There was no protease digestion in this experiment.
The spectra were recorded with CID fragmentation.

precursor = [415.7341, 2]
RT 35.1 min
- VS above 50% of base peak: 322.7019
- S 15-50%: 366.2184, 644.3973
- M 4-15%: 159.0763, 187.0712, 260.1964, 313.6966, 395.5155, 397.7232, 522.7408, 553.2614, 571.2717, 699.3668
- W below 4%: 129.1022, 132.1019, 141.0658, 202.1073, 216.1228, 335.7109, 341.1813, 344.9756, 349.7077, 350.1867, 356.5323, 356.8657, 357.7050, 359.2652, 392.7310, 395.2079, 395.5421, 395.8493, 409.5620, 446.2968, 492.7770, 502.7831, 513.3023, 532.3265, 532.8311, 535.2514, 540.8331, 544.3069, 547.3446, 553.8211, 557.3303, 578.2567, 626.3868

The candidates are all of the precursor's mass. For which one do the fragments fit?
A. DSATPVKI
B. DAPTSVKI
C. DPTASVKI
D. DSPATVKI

B, that is, DAPTSVKI.

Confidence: firm
Assignments:
mz,ion
132.1019,y1
260.1964,y2
359.2652,y3
446.2968,y4
547.3446,y5
644.3973,y6
322.7019,y6^2
187.0712,b2
571.2717,b6
699.3668,b7
350.1867,b7^2
626.3868,y6-H2O
313.6966,y6-H2O^2
349.7077,y7-NH3^2
553.2614,b6-H2O
341.1813,b7-H2O^2
159.0763,a2
513.3023,internal-PTSVK